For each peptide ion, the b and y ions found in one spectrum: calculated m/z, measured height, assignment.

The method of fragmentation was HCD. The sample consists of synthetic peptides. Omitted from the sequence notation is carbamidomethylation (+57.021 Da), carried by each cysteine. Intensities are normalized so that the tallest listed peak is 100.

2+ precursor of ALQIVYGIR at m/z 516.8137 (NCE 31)
175.119,100[y1] 185.128,32[b2]
288.203,14[y2] 313.187,14[b3]
345.224,19[y3] 426.271,2[b4]
508.288,54[y4] 525.340,2[b5]
607.356,16[y5] 720.440,27[y6]
745.424,2[b7] 848.499,16[y7]
858.508,3[b8]

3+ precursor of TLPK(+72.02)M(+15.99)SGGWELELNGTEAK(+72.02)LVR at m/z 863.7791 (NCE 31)
175.119,30[y1] 215.139,100[b2]
274.187,25[y2] 312.192,3[b3]
387.271,34[y3] 523.752,7[b9(2+)]
587.388,9[y4] 588.274,2[b10(2+)]
658.425,40[y5] 659.343,7[b5]
787.467,38[y6] 803.397,3[b7]
860.418,21[b8] 888.515,15[y7]
945.536,37[y8] 1046.498,4[b9]
1059.579,46[y9] 1172.663,18[y10]
1301.706,19[y11] 1414.790,2[y12]
1931.906,4[b17]

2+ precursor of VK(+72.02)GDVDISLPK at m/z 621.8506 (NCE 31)
147.113,31[y1] 244.166,80[y2]
300.192,38[b2] 357.213,5[b3]
357.250,12[y3] 443.729,1[b8(2+)]
444.282,17[y4] 472.240,9[b4]
557.366,15[y5] 571.309,2[b5]
572.316,33[y10(2+)] 672.393,13[y6]
686.336,4[b6] 771.461,12[y7]
799.420,2[b7] 886.488,7[y8]
943.509,100[y9] 999.536,1[b9]
1143.626,9[y10]

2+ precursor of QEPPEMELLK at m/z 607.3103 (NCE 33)
147.113,20[y1] 258.108,16[b2]
260.197,7[y2] 355.161,4[b3]
373.281,5[y3] 430.233,25[y7(2+)]
478.760,96[y8(2+)] 502.324,4[y4]
581.257,1[b5] 633.364,7[y5]
762.407,8[y6] 859.459,63[y7]
956.512,100[y8]

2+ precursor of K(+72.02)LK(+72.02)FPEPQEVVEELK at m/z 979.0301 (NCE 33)
147.113,13[y1] 260.197,8[y2]
314.207,38[b2] 514.324,100[b3]
535.790,5[y9(2+)] 617.350,9[y5]
661.392,10[b4] 845.461,5[y7]
1070.573,33[y9] 1199.615,6[y10]
1296.668,41[y11] 1443.737,10[y12]

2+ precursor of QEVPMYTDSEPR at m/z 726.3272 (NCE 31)
175.119,20[y1] 258.108,63[b2]
272.172,32[y2] 357.177,31[b3]
454.230,1[b4] 488.246,15[y4]
499.716,1[y8(2+)] 548.242,21[y9(2+)]
585.270,1[b5] 597.777,1[y10(2+)]
603.273,9[y5] 704.321,14[y6]
748.333,1[b6] 849.381,1[b7]
867.384,23[y7] 998.425,13[y8]
1095.478,100[y9] 1194.546,11[y10]

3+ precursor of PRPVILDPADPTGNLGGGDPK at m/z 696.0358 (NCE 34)
147.113,11[y1] 244.166,100[y2]
254.161,7[b2] 396.242,9[b7(2+)]
444.769,2[b8(2+)] 450.282,5[b4]
473.235,3[y5] 506.757,8[y11(2+)]
530.257,11[y6] 563.366,11[b5]
643.341,5[y7] 676.450,11[b6]
757.384,2[y8] 791.477,72[b7]
814.405,11[y9] 915.453,9[y10]
959.567,9[b9] 1012.506,22[y11]
1074.594,34[b10] 1127.533,8[y12]
1198.570,2[y13]

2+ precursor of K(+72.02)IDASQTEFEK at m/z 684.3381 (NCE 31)
147.113,29[y1] 276.155,12[y2]
314.207,20[b2] 391.190,2[y6(2+)]
423.224,19[y3] 429.234,29[b3]
470.225,5[y8(2+)] 500.271,6[b4]
552.266,13[y4] 653.314,16[y5]
715.362,1[b6] 781.373,4[y6]
868.405,30[y7] 939.442,32[y8]
945.452,1[b8] 1054.469,100[y9]
1167.553,16[y10]